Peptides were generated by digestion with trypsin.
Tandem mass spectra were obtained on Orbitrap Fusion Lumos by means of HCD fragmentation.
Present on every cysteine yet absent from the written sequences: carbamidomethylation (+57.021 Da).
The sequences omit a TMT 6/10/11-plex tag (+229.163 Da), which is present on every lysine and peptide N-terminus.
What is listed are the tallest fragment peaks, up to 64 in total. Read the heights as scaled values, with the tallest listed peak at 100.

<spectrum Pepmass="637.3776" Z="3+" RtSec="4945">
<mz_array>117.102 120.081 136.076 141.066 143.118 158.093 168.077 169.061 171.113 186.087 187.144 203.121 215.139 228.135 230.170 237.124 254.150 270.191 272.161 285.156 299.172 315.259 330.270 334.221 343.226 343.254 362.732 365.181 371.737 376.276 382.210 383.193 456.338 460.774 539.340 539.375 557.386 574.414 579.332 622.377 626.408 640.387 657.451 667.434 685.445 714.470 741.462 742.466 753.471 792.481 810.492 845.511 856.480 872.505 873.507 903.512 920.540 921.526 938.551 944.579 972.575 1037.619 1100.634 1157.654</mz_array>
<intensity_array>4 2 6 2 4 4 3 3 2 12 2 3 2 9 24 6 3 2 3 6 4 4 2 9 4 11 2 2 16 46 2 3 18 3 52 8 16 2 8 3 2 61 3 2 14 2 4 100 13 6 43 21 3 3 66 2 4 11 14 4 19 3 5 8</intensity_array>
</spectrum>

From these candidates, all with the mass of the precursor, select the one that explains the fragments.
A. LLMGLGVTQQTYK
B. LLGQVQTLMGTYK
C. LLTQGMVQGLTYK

C.

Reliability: 0.99
Ions assigned: 136.076 is immonium Y, 143.118 is internal GL-CO, 158.093 is internal QG-CO, 171.113 is internal GL, 186.087 is internal QG, 187.144 is internal LT-CO, 215.139 is internal LT, 228.135 is internal VQ, 230.170 is intact tag, 254.150 is internal GLT-H2O, 272.161 is internal GLT, 285.156 is internal VQG, 299.172 is internal QGL, 315.259 is a(1), 343.254 is b(1), 376.276 is y(1), 456.338 is b(2), 460.774 is y(6)-H2O++, 539.340 is y(2), 539.375 is b(3)-H2O, 557.386 is b(3), 622.377 is y(3)-H2O, 640.387 is y(3), 657.451 is a(4), 667.434 is b(4)-H2O, 685.445 is b(4), 714.470 is a(5), 742.466 is b(5), 753.471 is y(4), 792.481 is y(5)-H2O, 810.492 is y(5), 845.511 is a(6), 856.480 is b(6)-NH3, 873.507 is b(6), 920.540 is y(6)-H2O, 921.526 is y(6)-NH3, 938.551 is y(6), 944.579 is a(7), 972.575 is b(7), 1037.619 is y(7), 1100.634 is b(8), 1157.654 is b(9)